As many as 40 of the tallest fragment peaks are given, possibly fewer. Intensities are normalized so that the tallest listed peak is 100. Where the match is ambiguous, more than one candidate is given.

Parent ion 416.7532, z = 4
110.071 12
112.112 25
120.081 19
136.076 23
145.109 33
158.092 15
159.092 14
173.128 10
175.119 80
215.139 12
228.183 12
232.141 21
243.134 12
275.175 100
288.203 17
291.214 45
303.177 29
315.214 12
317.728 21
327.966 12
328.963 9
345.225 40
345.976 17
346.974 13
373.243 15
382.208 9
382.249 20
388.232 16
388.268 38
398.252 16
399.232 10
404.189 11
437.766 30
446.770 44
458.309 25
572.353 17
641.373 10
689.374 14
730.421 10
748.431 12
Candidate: [+144.1021]-SLLNSLEEAK[+144.1021]K[+144.1021] 99%
Mods: an iTRAQ 4-plex tag on the N-terminus, an iTRAQ 4-plex tag on K10 and an iTRAQ 4-plex tag on K11 | Theoretical neutral mass: 1662.9882 Da | Source protein: Clusterin (Clu, Q06890) | Location: 68-78 | Measured neutral mass: 1662.984 Da
Peaks accounted for: 145.109: intact tag | 232.141: b1 | 291.214: y1 | 317.728: y3++ | 345.225: b2 | 373.243: y4-H2O++ | 382.249: y4++ | 437.766: y5-H2O++ | 446.770: y5++ | 458.309: b3 | 572.353: b4 | 641.373: b5-H2O

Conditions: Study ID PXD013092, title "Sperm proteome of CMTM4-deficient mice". Species of origin: Mus musculus. Sample conditions: material: sperm; itraq mix: Cmtm4 knockout and wild type. Proteins were subjected to digestion with trypsin. The measurements were made on Q Exactive.